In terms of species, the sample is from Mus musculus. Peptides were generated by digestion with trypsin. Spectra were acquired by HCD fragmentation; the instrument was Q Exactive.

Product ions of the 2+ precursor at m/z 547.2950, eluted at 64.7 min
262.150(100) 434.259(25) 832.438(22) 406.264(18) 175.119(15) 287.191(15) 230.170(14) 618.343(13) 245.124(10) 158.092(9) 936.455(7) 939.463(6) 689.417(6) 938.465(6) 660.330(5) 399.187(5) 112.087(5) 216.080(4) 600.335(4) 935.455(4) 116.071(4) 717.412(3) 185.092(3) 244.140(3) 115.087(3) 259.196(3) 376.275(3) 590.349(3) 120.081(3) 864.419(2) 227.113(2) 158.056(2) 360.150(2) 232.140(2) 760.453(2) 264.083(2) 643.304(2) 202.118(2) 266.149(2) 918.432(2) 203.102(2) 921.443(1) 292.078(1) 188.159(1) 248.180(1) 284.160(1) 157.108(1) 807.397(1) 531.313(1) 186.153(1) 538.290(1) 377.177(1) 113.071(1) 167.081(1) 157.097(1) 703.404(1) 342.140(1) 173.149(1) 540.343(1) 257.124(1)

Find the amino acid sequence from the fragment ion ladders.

Precursor neutral mass is 1092.575 Da (m/z 547.2950, charge state 2+).

y ladder, starting at 19.018 for water plus a proton, read from the C-terminus:
y1 175.119: +156.101 = R
y2 262.150: +87.031 = S
y3 377.177: +115.027 = D
y 660.330: +283.153 = residues left unassigned
y 807.397: +147.067 = F
What remains between the final y ion and the whole peptide (MH+)? 286.19 = G with the terminal +229.16

The b ladder begins at 1.007 (a proton) and is read from the N-terminus:
b1 287.191: +286.184 = G with the terminal +229.16
b2 434.259: +147.068 = F
b3 531.313: +97.054 = P
b4 618.343: +87.030 = S
b5 717.412: +99.069 = V
b6 832.438: +115.026 = D
The whole peptide (MH+ - H2O) lies 243.13 above the last b ion, matching a gap that fits R + S (order open)

Sequence matched: [TMT6plex]-GFPSVDSR (theoretical mass 1092.577 Da).

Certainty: secure
Explained peaks:
ion	m/z
y2	262.150
b2	434.259
b6	832.438
a2	406.264
y1	175.119
b1	287.191
tag ion	230.170
b4	618.343
y2-NH3	245.124
y1-NH3	158.092
a5	689.417
y6	660.330
int PSVD	399.187
imm R-NH3	112.087
b4-H2O	600.335
b5	717.412
int PS	185.092
y2-H2O	244.140
a1	259.196
a4	590.349
imm F	120.081
y3-NH3	360.150
y6-NH3	643.304
int PSV-H2O	266.149
int PSV	284.160
y1-H2O	157.108
y7	807.397
b3	531.313
parent-H2O++	538.290
y3	377.177
int PS-H2O	167.081
int PS-CO	157.097